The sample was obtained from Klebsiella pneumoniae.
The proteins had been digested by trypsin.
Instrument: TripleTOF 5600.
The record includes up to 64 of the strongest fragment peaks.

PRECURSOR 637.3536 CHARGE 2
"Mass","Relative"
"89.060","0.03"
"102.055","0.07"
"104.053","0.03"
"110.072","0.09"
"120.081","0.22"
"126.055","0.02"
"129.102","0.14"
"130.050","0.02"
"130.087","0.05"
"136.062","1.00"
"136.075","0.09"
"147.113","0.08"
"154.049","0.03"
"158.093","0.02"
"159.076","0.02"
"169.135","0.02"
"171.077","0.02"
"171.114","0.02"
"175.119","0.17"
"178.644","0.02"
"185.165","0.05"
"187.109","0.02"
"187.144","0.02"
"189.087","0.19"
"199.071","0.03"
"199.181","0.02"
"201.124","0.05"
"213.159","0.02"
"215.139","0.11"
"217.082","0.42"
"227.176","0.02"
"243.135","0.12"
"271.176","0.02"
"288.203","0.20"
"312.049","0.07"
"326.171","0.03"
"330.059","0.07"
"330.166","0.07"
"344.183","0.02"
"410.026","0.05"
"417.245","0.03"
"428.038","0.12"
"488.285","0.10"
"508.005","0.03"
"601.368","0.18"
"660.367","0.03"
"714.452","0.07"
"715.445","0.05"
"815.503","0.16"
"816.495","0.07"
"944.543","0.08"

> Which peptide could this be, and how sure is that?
{"SELETLLAEIR": 0.99}

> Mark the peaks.
217.082 b2, 288.203 y2, 189.087 a2, 601.368 y5, 175.119 y1, 815.503 y7, 488.285 y4, 944.543 y8, 102.055 imm E, 714.452 y6, 330.166 b3, 326.171 internal LET-H2O, 417.245 y3, 199.071 b2-H2O, 271.176 y2-NH3, 344.183 internal LET, 158.093 y1-NH3

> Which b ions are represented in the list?
b2 and b3.